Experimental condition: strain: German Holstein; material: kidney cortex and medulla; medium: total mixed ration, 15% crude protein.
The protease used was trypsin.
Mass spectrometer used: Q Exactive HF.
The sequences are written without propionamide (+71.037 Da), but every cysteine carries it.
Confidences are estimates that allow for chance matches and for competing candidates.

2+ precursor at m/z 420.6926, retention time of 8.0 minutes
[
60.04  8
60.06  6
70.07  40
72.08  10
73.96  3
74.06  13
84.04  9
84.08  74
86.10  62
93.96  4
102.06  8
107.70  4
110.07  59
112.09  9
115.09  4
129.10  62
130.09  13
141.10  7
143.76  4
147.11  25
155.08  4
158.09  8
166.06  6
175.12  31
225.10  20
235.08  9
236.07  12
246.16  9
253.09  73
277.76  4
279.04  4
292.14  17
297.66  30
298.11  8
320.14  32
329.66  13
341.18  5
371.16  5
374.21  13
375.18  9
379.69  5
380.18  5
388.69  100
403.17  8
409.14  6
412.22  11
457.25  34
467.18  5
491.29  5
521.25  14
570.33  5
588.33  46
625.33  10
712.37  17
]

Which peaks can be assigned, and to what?
- 175.12: y1
- 246.16: y2
- 374.21: y3
- 521.25: y4
- 329.66: y5++
- 320.14: b3
- 467.18: b4
- 158.09: y1-NH3
- 457.25: y4-CH4SO
- 297.66: y5-CH4SO++
- 403.17: b4-CH4SO
- 84.04: a1
- 155.08: a2
- 292.14: a3
- 388.69: p-CH4SO++
- 110.07: immonium H
- 112.09: immonium R-NH3

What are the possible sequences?
(-17.03)-QAHM(+15.99)QAR
Probability correct: 0.99
Other possibilities: none close

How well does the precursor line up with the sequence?
Computed m/z 420.6927, giving -0.2 ppm error.

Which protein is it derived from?
Dipeptidyl peptidase 3 (DPP3, A0AAA9T7D8), residues 586 to 592.

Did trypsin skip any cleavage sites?
None present.

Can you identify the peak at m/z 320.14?
The identity of the m/z 320.14 peak is b3: the first 3 residues (QAH), charge 1+.